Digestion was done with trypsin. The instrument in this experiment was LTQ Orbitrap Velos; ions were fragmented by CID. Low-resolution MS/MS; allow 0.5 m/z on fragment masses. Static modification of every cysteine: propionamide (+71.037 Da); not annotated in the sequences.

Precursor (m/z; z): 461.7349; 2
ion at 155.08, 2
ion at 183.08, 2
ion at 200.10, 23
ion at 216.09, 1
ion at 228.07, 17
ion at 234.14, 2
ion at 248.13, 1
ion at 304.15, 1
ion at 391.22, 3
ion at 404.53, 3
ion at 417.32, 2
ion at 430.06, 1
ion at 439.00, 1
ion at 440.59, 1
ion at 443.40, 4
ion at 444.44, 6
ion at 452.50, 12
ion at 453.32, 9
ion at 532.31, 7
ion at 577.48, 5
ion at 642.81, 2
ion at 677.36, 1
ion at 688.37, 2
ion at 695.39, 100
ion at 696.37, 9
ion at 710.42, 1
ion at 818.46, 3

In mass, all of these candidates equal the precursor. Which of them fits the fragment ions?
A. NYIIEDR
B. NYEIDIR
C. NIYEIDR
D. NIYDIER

D fits best. A count of matched b and y ions gives 3 for A, 1 for B, 5 for C and 7 for D.

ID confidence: firm
Marked peaks: 200.10 is a2 | 228.07 is b2 | 304.15 is y2 | 391.22 is b3 | 417.32 is y3 | 452.50 is precursor-H2O²⁺ | 532.31 is y4 | 677.36 is y5-H2O | 695.39 is y5 | 696.37 is y5 M+1